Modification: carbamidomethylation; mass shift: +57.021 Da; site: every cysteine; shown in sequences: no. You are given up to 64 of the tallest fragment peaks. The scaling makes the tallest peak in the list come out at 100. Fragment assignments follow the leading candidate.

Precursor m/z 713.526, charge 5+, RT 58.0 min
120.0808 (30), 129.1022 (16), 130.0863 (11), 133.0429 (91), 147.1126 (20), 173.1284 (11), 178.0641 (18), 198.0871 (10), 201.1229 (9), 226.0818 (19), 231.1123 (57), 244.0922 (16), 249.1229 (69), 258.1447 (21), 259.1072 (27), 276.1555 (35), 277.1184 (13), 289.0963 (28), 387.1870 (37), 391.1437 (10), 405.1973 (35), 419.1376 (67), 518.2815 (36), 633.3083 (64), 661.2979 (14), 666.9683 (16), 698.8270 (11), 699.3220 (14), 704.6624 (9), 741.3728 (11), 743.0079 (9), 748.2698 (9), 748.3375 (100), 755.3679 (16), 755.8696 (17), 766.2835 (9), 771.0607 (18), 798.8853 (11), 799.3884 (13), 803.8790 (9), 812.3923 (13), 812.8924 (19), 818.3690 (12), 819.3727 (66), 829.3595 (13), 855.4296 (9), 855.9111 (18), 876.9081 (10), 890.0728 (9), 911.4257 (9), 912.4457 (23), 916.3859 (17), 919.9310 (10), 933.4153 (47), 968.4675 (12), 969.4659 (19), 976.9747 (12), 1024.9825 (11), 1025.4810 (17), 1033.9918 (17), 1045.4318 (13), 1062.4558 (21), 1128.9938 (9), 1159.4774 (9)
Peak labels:
748.34,y6
133.04,immonium C(cam)
249.12,a2
419.14,b3-H2O
819.37,y7
633.31,y5
933.42,y8
387.19,y3-H2O
518.28,y4
276.16,y2
405.20,y3
120.08,immonium F
289.10,internal CQ
259.11,b2-H2O
258.14,y2-H2O
1062.46,y9
147.11,y1
226.08,internal NE-H2O
916.39,y8-NH3
129.10,y1-H2O
244.09,internal NE
1045.43,y9-NH3
277.12,b2
173.13,internal SI-CO
130.09,y1-NH3
201.12,internal SI
748.27,b6-H2O
1128.99,b19-H2O++
766.28,b6
1159.48,y10-NH3
Putative peptide: EFCQNSITVTHVDKRDDDNLNENADDIEEK, probability 90%
Mods: only the fixed ones; Elemental formula: C145H227N43O60S; Calculated mass: 3562.5754 Da; Share of listed intensity explained: 66%; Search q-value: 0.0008; Residues the ladder does not order: E1-F2, C3-S6, I7-N21

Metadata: The proteins were cleaved with trypsin. Instrument: Orbitrap Exploris 480, HCD.